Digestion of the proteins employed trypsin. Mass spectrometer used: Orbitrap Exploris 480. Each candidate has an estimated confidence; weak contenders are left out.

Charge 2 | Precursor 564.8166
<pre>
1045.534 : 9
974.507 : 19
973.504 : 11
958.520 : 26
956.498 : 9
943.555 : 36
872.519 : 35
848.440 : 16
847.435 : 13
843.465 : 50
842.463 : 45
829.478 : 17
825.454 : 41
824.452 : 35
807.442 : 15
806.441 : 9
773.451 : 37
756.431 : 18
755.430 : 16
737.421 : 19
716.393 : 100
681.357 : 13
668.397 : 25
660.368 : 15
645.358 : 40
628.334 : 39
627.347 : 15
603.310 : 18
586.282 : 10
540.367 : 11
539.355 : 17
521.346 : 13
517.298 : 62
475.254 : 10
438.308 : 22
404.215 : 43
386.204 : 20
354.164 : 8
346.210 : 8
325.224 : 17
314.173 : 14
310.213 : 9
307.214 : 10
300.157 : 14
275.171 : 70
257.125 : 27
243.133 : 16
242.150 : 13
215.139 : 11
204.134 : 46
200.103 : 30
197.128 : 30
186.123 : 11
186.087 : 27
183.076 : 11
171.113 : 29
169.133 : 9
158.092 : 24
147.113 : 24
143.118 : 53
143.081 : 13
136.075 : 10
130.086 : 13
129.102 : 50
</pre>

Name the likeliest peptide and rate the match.
AVELLQEAGAK
Confidence in the match: strong
Alternatives: -

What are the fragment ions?
129.102  y1-H2O
130.086  y1-NH3
143.118  a2
147.113  y1
171.113  b2
200.103  int(AGA)
275.171  y3
300.157  b3
346.210  y4
475.254  y5
586.282  y6-NH3
603.310  y6
716.393  y7
829.478  y8
958.520  y9
Further peaks fit a co-eluting peptide: KPVITESSMAQLEAGK/3 at m/z 563.63, with y2 204.134, b3 325.224, y4 404.215, b4 438.308, y5 517.298, b5 539.355, y6 645.358, b6 668.397, b7 755.430, b8 842.463, y8 847.435, b9 973.504